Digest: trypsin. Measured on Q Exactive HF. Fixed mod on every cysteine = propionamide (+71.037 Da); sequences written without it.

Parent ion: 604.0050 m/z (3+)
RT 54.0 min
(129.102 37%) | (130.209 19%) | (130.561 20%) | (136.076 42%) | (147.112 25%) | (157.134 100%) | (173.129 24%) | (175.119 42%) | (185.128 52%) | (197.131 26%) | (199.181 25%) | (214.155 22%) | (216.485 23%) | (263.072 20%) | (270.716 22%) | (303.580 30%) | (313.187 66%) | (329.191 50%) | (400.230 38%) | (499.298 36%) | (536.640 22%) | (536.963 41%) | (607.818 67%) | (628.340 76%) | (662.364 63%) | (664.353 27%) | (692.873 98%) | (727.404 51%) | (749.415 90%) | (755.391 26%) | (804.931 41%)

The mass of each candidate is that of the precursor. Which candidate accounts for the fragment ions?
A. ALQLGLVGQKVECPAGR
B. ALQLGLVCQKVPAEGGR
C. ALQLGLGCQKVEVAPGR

C: ALQLGLGCQKVEVAPGR. Matching b and y ions: 8 for A, 7 for B and 11 for C.

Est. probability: 99%
Marked peaks: 157.134 (a2); 692.873 (y13 2+); 749.415 (y14 2+); 628.340 (y6); 607.818 (y11 2+); 313.187 (b3); 185.128 (b2); 727.404 (y7); 329.191 (y3); 175.119 (y1); 804.931 (y15-NH3 2+); 400.230 (y4); 499.298 (y5)